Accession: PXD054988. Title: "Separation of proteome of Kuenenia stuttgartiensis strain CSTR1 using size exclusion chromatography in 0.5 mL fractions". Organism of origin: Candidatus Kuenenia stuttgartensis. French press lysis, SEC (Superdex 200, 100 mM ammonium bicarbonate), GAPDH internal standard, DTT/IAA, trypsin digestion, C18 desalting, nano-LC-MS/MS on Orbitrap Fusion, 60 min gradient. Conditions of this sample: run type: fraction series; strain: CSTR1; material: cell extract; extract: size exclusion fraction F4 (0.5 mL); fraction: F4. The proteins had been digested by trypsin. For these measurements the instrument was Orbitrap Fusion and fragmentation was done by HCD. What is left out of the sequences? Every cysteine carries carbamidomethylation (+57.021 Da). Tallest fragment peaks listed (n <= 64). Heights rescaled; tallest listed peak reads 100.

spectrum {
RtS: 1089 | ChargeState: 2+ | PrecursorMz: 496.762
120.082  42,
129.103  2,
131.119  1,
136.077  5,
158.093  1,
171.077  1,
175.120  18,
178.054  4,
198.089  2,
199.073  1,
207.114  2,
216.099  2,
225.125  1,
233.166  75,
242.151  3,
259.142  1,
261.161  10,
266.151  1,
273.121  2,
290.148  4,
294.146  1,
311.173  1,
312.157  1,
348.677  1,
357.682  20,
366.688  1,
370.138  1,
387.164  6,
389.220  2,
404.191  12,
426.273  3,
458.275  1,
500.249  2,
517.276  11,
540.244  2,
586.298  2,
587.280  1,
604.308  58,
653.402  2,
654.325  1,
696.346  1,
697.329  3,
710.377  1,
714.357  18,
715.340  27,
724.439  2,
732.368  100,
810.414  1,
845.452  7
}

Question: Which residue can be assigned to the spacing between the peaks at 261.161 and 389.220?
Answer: That is a gap of 128.059, so it matches glutamine (Q) (residue mass 128.059).

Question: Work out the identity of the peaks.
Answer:
175.120  y1+ +R
290.148  y2+ +D
404.191  y3+ +N
517.276  y4+ +L
259.142  y4++
604.308  y5+ +S
732.368  y6+ +Q
366.688  y6++
845.452  y7+ +I
261.161  b2+ +FI
389.220  b3+ +Q
158.093  y1-NH3+
273.121  y2-NH3+
387.164  y3-NH3+
500.249  y4-NH3+
586.298  y5-H2O+
587.280  y5-NH3+
294.146  y5-NH3++
714.357  y6-H2O+
715.340  y6-NH3+
357.682  y6-H2O++
233.166  a2+
198.089  internal-QS-H2O
216.099  internal-QS
242.151  internal-IQ
120.082  imm. F

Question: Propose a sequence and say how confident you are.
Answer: FIQSLNDR
Probability correct: 99%

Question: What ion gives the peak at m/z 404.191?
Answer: The peak at m/z 404.191 is y3+: the last 3 residues (NDR), charge 1+.

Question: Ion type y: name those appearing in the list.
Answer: y1, y2, y3, y4, y5, y6 and y7.

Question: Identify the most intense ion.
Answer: m/z: 732.368 | Ion: y6+ | Description: the last 6 residues (QSLNDR), charge 1+

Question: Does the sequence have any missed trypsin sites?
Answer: Zero missed sites.